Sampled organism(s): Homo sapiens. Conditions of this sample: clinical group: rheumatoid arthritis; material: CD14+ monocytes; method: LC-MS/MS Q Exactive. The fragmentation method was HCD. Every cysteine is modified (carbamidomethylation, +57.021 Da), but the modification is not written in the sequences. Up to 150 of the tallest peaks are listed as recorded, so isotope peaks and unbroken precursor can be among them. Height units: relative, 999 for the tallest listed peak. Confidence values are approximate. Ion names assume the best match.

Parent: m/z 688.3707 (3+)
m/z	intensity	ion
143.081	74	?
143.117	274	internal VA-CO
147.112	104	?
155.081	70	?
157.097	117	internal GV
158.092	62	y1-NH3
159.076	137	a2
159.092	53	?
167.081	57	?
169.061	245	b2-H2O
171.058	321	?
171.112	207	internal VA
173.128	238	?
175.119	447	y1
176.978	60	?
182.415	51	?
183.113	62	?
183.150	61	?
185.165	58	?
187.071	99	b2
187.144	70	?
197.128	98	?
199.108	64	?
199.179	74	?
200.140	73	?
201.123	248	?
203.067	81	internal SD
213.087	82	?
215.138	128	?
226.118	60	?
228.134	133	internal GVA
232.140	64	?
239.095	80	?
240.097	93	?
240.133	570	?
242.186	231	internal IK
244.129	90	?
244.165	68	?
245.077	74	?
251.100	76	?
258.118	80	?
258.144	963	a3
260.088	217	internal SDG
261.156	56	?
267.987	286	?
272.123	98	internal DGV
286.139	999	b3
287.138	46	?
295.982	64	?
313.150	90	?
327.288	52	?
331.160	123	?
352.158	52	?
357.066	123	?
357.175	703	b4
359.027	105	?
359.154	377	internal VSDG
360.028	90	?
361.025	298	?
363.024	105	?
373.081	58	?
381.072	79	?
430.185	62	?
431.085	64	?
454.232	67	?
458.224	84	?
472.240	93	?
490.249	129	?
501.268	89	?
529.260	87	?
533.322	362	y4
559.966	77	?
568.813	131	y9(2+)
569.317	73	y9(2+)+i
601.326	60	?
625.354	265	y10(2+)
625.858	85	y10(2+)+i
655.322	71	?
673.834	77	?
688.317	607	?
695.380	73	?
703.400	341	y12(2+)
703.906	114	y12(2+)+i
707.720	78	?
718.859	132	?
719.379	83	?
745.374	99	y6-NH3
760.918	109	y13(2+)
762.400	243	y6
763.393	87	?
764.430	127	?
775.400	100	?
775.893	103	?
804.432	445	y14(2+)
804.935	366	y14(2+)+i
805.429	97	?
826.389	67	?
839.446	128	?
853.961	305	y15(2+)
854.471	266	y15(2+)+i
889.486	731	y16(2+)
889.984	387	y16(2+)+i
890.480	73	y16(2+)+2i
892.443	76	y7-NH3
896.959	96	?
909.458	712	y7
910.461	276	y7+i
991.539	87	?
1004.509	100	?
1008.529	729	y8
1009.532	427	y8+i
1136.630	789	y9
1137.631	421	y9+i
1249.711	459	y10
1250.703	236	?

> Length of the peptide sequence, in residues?
19 residues in total.

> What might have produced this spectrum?
- [+42.0106]-SGVAVSDGVIKVFNDMKVR 99%

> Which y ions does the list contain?
y1, y4, y6, y7, y8, y9, y10, y12, y13, y14, y15 and y16.

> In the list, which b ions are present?
b2, b3 and b4.

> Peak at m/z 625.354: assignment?
The annotation at m/z 625.354 is y10(2+), which stands for the last 10 residues (IKVFNDMKVR), charge 2+.

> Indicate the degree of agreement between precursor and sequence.
Calculation gives m/z 688.3700, hence an error of +1.0 ppm.